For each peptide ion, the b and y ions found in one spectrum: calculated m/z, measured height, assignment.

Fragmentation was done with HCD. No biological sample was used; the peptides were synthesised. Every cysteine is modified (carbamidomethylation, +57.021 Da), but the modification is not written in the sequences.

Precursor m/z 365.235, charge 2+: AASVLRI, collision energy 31
132.102 20 y1+
143.081 300 b2+
230.114 40 b3+
288.203 200 y2+
401.287 460 y3+
500.355 230 y4+
587.388 999 y5+
598.367 40 b6+
658.425 210 y6+

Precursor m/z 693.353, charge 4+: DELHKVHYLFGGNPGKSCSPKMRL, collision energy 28
245.077 294 b2+
420.890 59 y11+++
430.225 147 b7++
489.747 88 y8++
495.220 88 b4+
511.756 441 b8++
545.941 59 y15+++
553.794 59 y9++
568.298 617 b9++
582.305 29 y10++
583.636 29 y16+++
623.315 59 b5+
627.320 59 b17+++
630.831 441 y11++
637.990 59 y17+++
641.833 264 b10++
644.391 118 y5+
670.343 88 b11++
683.677 88 y18+++
687.853 29 y12++
716.363 118 y13++
716.700 59 y19+++
722.383 59 b6+
731.423 118 y6+
744.874 558 y14++
755.875 206 b13++
759.398 176 y20+++
805.084 264 y21+++
818.408 999 y15++
832.913 88 b15++
842.779 88 y22+++
859.442 88 b7+
874.950 382 y16++
891.454 59 y7+
956.482 118 y17++
978.486 176 y8+
1260.655 29 y11+

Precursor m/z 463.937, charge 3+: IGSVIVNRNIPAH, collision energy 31
156.077 999 y1+
171.113 280 b2+
227.114 70 y2+
258.145 90 b3+
324.167 779 y3+
357.213 80 b4+
411.222 60 y7++
460.757 200 y8++
517.299 490 y9++
551.294 60 y5+
566.833 100 y10++
610.349 300 y11++
638.860 789 y12++
683.409 20 b7+
707.395 30 y6+
821.438 150 y7+
920.506 150 y8+
953.553 320 b9+
1033.590 90 y9+

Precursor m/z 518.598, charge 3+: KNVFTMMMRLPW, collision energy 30
205.097 454 y1+
243.145 45 b2+
295.668 23 b5++
302.150 454 y2+
342.214 91 b3+
415.234 57 y3+
417.212 68 y6++
489.282 136 b4+
570.280 397 b9++
571.335 182 y4+
590.330 431 b5+
626.822 227 b10++
675.348 45 b11++
702.376 999 y5+
721.370 352 b6+
833.416 840 y6+
852.411 57 b7+
964.457 114 y7+

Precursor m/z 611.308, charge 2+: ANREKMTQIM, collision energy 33
150.058 536 y1+
186.087 97 b2+
263.142 609 y2+
300.167 49 b5++
342.188 195 b3+
365.687 122 b6++
391.201 49 y3+
416.211 292 b7++
471.231 634 b4+
480.240 999 b8++
492.249 146 y4+
518.768 146 y8++
536.782 999 b9++
599.326 512 b5+
730.366 512 b6+
831.414 268 b7+
959.473 804 b8+
1072.557 73 b9+

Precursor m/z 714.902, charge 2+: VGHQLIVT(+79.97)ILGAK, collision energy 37
147.113 759 y1+
218.150 340 y2+
275.171 809 y3+
294.156 999 b3+
388.255 390 y4+
422.215 440 b4+
501.340 150 y5+
535.299 519 b5+
648.383 360 b6+
894.506 120 y8+

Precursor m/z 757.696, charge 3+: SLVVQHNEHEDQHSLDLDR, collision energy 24
175.119 402 y1+
201.123 573 b2+
300.192 646 b3+
399.260 231 b4+
403.230 402 y3+
428.220 122 y7++
492.249 146 y8++
527.319 85 b5+
587.286 171 b10++
614.284 146 y10++
631.341 110 y5+
644.799 231 b11++
664.378 110 b6+
682.813 171 y11++
718.373 292 y6+
777.358 268 b13++
804.356 317 y13++
820.874 122 b14++
855.432 122 y7+
872.885 999 y14++
907.463 146 b8+
934.930 378 b16++
936.915 560 y15++
986.449 926 y16++
1035.983 378 y17++
1044.522 231 b9+
1048.985 268 b18++
1288.592 110 b11+

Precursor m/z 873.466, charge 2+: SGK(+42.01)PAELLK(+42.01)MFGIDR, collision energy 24
175.119 30 y1+
290.146 70 y2+
315.166 739 b3+
403.230 40 y3+
412.219 30 b4+
460.251 160 y4+
483.256 50 b5+
607.320 150 y5+
612.299 70 b6+
716.387 879 y12++
725.383 100 b7+
738.360 240 y6+
801.440 170 y13++
838.467 80 b8+
908.466 230 y7+
1008.572 100 b9+
1021.550 210 y8+
1134.634 170 y9+
1139.613 60 b10+
1263.677 120 y10+
1286.681 50 b11+
1334.714 70 y11+
1431.766 999 y12+
1456.787 20 b13+

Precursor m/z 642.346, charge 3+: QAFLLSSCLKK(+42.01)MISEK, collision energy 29
147.113 150 y1+
200.103 160 b2+
276.155 30 y2+
347.171 110 b3+
363.187 230 y3+
453.260 10 y7++
476.271 70 y4+
509.802 10 y8++
589.817 90 y9++
607.312 90 y5+
633.333 230 y10++
676.849 999 y11++
725.383 10 b12++
733.391 969 y12++
777.417 170 y6+
789.933 350 y13++
863.468 390 y14++
889.963 10 b15++
898.986 90 y15++
905.512 110 y7+
1018.597 40 y8+
1178.627 10 y9+
1265.659 30 y10+
1352.691 50 y11+

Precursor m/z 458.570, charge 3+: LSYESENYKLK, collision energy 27
147.113 440 y1+
201.123 490 b2+
260.197 599 y2+
333.203 140 y5++
364.187 60 b3+
388.292 40 y3+
441.240 70 y7++
493.229 170 b4+
505.761 40 y8++
551.355 30 y4+
580.261 70 b5+
587.293 140 y9++
614.298 20 b10++
630.809 160 y10++
665.398 999 y5+
709.304 70 b6+
794.441 220 y6+
881.473 919 y7+
1010.515 539 y8+
1114.505 30 b9+

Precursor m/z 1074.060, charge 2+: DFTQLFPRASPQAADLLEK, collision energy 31
147.113 500 y1+
263.103 500 b2+
276.155 874 y2+
364.150 375 b3+
389.239 874 y3+
492.209 500 b4+
502.324 999 y4+
605.293 749 b5+
617.350 375 y5+
688.388 250 y6+
730.370 125 b13++
752.361 500 b6+
759.425 125 y7+
823.402 250 b15++
984.536 250 y9+
1016.547 375 y18++
1076.552 125 b9+
1163.584 624 b10+
1395.759 375 y13+
1645.797 375 b15+

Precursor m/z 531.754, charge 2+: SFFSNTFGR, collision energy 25
175.119 20 y1+
232.140 50 y2+
235.108 629 b2+
379.209 90 y3+
382.176 120 b3+
414.704 450 y7++
469.208 50 b4+
480.257 180 y4+
488.238 50 y8++
594.299 360 y5+
681.331 649 y6+
828.400 999 y7+